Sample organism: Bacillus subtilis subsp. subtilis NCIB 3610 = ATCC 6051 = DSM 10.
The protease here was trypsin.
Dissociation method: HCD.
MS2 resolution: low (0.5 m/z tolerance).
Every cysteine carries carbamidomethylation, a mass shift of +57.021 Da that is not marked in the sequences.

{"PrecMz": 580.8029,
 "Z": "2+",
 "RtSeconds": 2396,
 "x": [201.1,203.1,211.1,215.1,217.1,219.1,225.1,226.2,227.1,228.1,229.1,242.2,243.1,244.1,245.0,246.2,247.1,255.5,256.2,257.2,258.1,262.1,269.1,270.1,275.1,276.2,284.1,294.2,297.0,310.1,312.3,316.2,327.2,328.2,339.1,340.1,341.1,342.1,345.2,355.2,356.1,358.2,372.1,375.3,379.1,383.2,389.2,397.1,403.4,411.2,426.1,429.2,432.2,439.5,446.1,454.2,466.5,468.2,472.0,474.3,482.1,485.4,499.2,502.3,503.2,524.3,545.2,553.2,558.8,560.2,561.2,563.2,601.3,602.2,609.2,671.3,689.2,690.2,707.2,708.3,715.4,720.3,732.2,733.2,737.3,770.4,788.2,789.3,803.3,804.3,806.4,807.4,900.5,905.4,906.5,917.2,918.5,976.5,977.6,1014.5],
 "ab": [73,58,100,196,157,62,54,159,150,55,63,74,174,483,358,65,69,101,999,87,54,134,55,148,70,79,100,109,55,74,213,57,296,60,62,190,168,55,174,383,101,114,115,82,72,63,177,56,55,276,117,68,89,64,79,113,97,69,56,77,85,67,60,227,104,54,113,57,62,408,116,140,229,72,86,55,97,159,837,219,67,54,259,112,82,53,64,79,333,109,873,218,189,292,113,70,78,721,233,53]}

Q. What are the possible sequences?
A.
1. EDIAMVLNGAK, 99%

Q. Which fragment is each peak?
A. 201.1 is y2-NH3; 217.1 is a2; 275.1 is y3; 340.1 is b3-H2O; 358.2 is b3; 372.1 is y4-NH3; 389.2 is y4; 411.2 is b4-H2O; 429.2 is b4; 502.3 is y5; 503.2 is y5 isotope; 560.2 is b5; 561.2 is b5 isotope; 601.3 is y6; 602.2 is y6 isotope; 715.4 is y7-NH3; 732.2 is y7; 733.2 is y7 isotope; 803.3 is y8; 804.3 is y8 isotope

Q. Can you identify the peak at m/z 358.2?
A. m/z 358.2 is labelled b3, which refers to the first 3 residues (EDI), charge 1+.

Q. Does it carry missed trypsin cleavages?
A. Missed sites: 0.

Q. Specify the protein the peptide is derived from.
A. ATP-dependent helicase/nuclease subunit A (addA, P23478), residues 224 to 234.

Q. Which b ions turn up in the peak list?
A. b3, b4 and b5.